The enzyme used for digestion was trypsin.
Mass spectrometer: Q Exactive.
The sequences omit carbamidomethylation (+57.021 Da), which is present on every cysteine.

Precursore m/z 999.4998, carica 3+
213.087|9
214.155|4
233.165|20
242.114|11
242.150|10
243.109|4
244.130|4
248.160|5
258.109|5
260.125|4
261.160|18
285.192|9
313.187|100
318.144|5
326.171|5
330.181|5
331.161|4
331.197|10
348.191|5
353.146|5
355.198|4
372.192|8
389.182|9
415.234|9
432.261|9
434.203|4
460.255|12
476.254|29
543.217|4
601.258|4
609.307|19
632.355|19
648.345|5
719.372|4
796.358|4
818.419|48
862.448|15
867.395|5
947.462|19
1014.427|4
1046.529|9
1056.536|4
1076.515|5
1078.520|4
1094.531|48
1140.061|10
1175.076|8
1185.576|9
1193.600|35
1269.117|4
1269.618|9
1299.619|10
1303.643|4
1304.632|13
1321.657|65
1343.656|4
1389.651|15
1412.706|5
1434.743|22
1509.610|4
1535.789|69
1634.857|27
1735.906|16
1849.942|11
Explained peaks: internal-QI-28 at 214.155, internal-IF-28 at 233.165, internal-STA-18 at 242.114, internal-QI at 242.150, internal-NQ at 243.109, internal-TAA at 244.130, y2 at 248.160, internal-AAD at 258.109, internal-STA at 260.125, internal-IF at 261.160, a3 at 285.192, b3 at 313.187, internal-IFS-18 at 330.181, internal-STAA at 331.161, internal-IFS at 348.191, a4 at 432.261, b4 at 460.255, y4 at 476.254, y5 at 632.355, b7 at 719.372, y7 at 818.419, y8 at 947.462, y18(2+) at 1046.529, y9-18 at 1076.515, y9 at 1094.531, y21(2+) at 1175.076, y10 at 1193.600, y23(2+) at 1269.117, y23(2+) isotope at 1269.618, y11-18 at 1303.643, y11-17 at 1304.632, y11 at 1321.657, y12 at 1434.743, y13 at 1535.789, y14 at 1634.857, y15 at 1735.906, y16 at 1849.942
Putative peptide: AQIFSTAADNQNTVTIQVFEGERPMTK (confident)
Molecular formula: C129H206N36O44S
Precursor error: +2.2 ppm
Intensity explained: 78%
Measured neutral mass: 2995.478 Da